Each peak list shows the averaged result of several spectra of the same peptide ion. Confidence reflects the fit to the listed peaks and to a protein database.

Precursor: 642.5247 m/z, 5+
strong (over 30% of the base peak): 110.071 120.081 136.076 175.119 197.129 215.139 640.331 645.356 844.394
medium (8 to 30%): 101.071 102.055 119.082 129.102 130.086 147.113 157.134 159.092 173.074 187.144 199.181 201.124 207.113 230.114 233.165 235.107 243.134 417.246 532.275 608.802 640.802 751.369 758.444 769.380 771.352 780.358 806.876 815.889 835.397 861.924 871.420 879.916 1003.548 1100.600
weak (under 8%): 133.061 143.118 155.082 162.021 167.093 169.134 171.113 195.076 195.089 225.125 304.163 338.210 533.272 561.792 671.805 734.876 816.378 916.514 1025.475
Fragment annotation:
| m/z | ion |
|---|---|
| 175.119 | y1 |
| 304.163 | y2 |
| 417.246 | y3 |
| 532.275 | y4 |
| 645.356 | y5 |
| 758.444 | y6 |
| 916.514 | y8 |
| 1003.548 | y9 |
| 1100.600 | y10 |
| 243.134 | b2 |
| 225.125 | b2-H2O |
| 338.210 | b3-H2O |
| 102.055 | a1 |
| 215.139 | a2 |
| 143.118 | int. VA-CO |
| 167.093 | int. GH-CO |
| 171.113 | int. VA |
| 195.089 | int. GH |
| 230.114 | int. TQ |
| 101.071 | immonium Q |
| 110.071 | immonium H |
| 136.076 | immonium Y |
| 533.272 | y4 isotope |
Peptide call: ELLTQM[+15.9949]GHLYGHVADELANPSSAILDIER (confidence 90%)
Modified residues: oxidation on M6 | Calculated mass: 3207.5870 Da | Matched intensity: 45% | Bond coverage: 10 of 28 | Order not fixed by the main ion series: E1-L2, L3-N19, S22-A23

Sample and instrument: Taxon: Escherichia coli. Acquired with HCD fragmentation.